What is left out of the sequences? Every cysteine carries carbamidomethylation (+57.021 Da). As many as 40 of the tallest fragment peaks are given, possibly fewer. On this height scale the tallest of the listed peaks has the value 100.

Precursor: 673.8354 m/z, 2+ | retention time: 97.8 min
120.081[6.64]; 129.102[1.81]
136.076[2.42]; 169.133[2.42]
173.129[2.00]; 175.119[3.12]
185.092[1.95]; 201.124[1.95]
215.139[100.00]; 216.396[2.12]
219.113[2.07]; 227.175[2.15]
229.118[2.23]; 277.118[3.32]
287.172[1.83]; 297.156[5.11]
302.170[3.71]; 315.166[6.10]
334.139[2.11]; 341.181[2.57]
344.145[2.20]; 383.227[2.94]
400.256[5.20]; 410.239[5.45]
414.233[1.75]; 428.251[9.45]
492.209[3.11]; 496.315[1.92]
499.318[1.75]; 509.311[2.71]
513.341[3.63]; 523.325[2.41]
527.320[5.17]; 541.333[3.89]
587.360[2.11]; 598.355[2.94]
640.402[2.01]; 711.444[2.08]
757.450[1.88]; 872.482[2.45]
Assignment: [Formyl]-SLDMDGIIAEVR
Posterior probability: 0.30
Other candidates: S[Formyl]LDMDGIIAEVR [0.10]
The site of the modification is ambiguous.
Ion assignments (top candidate):
  175.119 y1
  201.124 a2
  229.118 b2
  344.145 b3
  757.450 y7
  872.482 y8

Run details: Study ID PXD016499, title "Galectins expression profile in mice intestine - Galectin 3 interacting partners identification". Sample source (organism): Mus musculus. Conditions of this sample: strain: C57BL/6; material: jejunum enterocytes. The peptides result from digestion with trypsin. Fragmentation used: HCD.